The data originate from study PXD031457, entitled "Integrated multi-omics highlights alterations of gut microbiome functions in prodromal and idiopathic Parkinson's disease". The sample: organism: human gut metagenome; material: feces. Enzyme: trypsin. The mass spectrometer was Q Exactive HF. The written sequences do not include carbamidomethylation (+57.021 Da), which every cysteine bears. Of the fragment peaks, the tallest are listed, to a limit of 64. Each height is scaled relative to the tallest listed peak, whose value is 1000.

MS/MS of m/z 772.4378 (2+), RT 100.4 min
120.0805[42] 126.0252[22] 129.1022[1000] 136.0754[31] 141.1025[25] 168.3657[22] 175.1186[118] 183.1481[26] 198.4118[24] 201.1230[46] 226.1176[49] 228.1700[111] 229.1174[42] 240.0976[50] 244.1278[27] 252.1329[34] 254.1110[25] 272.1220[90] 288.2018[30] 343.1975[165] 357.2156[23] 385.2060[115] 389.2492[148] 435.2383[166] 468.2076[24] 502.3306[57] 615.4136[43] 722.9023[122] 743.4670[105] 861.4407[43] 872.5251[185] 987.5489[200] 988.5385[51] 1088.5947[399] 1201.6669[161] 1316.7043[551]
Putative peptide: VKDLTDEQLITLR
Est. probability: 99%
Modifications: none; Chemical formula: C67H118N18O23; Calculated mass: 1542.8617 Da; Precursor mass error: -0.4 ppm; Matched intensity: 59%; Measured neutral mass: 1542.861 Da; Order taken from the database: none
Peak assignments:
- y1, 175.12
- internal DL-CO, 201.12
- b2, 228.17
- internal DL, 229.12
- internal KD, 244.13
- y2, 288.20
- b3, 343.20
- internal KDL, 357.22
- y3, 389.25
- y4, 502.33
- y5, 615.41
- y12++, 722.90
- y6, 743.47
- y7, 872.53
- y8, 987.55
- y8 13C, 988.54
- y9, 1088.59
- y10, 1201.67
- y11, 1316.70